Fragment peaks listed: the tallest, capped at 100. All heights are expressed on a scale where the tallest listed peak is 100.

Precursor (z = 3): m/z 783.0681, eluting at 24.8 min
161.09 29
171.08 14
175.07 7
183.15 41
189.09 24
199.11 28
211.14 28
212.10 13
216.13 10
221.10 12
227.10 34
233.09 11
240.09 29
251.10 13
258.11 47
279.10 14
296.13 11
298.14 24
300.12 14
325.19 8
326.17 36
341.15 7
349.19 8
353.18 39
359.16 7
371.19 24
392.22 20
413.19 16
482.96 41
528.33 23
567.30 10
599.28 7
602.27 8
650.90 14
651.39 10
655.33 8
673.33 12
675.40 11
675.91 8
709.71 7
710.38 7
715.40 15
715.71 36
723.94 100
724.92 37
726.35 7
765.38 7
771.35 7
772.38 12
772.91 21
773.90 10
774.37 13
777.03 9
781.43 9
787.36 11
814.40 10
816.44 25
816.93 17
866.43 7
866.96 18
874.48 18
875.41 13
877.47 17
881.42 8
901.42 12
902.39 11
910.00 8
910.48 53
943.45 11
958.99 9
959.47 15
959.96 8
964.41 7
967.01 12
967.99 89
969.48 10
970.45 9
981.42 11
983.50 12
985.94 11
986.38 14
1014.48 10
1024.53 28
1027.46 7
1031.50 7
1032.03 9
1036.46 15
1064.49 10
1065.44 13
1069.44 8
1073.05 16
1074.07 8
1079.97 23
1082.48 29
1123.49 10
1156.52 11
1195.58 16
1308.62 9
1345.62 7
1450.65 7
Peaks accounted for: 175.07 (a2) | 300.12 (b3) | 715.71 (y20+++) | 816.44 (y15++) | 866.96 (y16++) | 910.48 (y17++) | 958.99 (y18-H2O++) | 959.47 (y18-NH3++) | 967.99 (y18++) | 969.48 (b19-H2O++) | 1024.53 (y19++)
Candidate: SDPLDSTSAQAGEGVQRKKPLY
Estimated probability: 0.90
Modified residues: none; Chemical formula: C100H163N29O36; Theoretical neutral mass: 2346.1816 Da; Precursor mass error: +0.4 ppm; Explained intensity: 18%; From protein: Docking protein 1 (DOK1, Q99704); Position in protein: 316-337; Precursor neutral mass: 2346.182 Da; Stretches of unproven order: S1-D2, S8-Y22

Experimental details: The origin of the sample is Homo sapiens. No protease digestion was performed before the peptides were measured. Instrument for these spectra: Q Exactive HF.